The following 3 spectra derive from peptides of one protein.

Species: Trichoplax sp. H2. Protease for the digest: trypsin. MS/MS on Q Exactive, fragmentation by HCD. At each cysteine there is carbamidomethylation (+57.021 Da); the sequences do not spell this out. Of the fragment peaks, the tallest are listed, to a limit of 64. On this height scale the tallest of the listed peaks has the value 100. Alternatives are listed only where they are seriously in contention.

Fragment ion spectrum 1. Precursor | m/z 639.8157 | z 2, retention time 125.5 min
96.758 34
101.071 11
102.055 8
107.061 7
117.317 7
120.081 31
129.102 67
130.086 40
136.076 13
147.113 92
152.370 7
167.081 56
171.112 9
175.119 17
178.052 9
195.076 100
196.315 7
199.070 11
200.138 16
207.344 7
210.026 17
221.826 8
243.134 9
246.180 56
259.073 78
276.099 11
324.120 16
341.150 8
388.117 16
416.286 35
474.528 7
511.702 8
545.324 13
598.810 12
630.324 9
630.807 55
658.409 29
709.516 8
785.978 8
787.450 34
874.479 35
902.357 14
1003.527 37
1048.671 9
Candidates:
1. QM(ox)ESEIEGIVK 0.99
Marked peaks:
101.071,a1
102.055,imm(E)
129.102,y1-H2O
130.086,y1-NH3
147.113,y1
171.112,int. GI
243.134,int. EI
246.180,y2
259.073,b2-NH3
276.099,b2
388.117,b3-NH3
416.286,y4
545.324,y5
630.807,parent-H2O^2
658.409,y6
787.450,y7
874.479,y8
902.357,b8-H2O
1003.527,y9

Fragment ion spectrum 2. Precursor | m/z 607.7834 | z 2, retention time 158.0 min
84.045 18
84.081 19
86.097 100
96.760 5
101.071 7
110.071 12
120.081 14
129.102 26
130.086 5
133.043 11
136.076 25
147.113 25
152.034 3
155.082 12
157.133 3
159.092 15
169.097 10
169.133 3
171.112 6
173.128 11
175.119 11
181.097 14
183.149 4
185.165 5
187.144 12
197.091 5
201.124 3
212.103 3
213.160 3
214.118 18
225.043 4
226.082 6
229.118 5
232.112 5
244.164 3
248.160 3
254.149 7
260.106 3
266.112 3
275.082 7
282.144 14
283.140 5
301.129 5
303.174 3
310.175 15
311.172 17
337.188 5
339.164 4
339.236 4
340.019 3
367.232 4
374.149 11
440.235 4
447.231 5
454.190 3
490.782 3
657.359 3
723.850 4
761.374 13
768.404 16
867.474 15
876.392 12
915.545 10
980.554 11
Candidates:
1. (pyro)-QNIDWQHYK 0.99
Marked peaks:
84.045,a1
84.081,imm(K-NH3)
86.097,imm(L/I)
101.071,imm(Q)
110.071,imm(H)
129.102,y1-H2O
130.086,y1-NH3
136.076,imm(Y)
147.113,y1
159.092,imm(W)
201.124,int. ID-CO
226.082,b2
229.118,int. ID
301.129,int. HY
310.175,y2
311.172,a3
339.164,b3
447.231,y3
454.190,b4
761.374,y5
876.392,y6
Likely interfering peptide: VNCVNPGVIVTNIHQR (3+), giving y1 175.119, b2 214.118, y2 303.174, b3 374.149, y3 440.235, y6 768.404, y7 867.474, y8 980.554

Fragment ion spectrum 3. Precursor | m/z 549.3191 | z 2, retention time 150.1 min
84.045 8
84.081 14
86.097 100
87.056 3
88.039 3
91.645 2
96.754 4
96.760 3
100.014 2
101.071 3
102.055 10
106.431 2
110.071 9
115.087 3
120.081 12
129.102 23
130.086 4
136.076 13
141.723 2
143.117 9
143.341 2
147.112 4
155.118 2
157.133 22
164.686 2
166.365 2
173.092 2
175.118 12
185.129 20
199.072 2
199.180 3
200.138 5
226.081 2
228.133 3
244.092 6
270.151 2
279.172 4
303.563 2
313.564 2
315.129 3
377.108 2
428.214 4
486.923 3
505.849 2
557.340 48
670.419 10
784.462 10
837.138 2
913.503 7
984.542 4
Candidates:
1. IAENLPTAIR 0.99
Marked peaks:
84.045,imm(E-H2O)
86.097,imm(L/I)
87.056,imm(N)
102.055,imm(E)
157.133,a2
173.092,int. TA
175.118,y1
185.129,b2
200.138,int. NL-CO
226.081,int. EN-H2O
228.133,int. NL
244.092,int. EN
279.172,y5^2
315.129,int. AEN
428.214,b4
557.340,y5
670.419,y6
784.462,y7
913.503,y8
984.542,y9

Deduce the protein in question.
ATP synthase subunit d, mitochondrial (TRIADDRAFT_36784, B3SCZ7, Trichoplax adhaerens).

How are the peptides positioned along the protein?
IAENLPTAIR (14-23), QNIDWQHYK (48-56), QMESEIEGIVK (94-104).

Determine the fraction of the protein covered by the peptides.
The coverage comes to 30 of 155 residues, or 19%.